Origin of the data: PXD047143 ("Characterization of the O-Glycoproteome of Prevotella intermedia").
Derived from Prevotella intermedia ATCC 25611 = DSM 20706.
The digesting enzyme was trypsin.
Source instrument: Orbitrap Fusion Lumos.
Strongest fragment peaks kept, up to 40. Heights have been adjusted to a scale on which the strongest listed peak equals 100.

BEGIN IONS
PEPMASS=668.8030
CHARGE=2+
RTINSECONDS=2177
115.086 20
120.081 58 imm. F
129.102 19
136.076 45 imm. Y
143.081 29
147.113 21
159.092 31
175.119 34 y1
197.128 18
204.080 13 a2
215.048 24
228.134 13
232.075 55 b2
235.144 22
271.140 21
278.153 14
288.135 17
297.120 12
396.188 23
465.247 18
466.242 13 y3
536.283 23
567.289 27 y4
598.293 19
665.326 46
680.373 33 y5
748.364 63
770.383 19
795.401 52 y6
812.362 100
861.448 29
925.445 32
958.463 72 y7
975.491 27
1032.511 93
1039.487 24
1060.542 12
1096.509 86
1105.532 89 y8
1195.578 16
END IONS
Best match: AC(cam)FYDITYQR (confidence 99%)
Molecular formula: C60H85N15O18S
Error: -0.2 ppm
Backbone bonds with an ion: 7 of 9
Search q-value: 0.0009
Specificity: one end was not made by the enzyme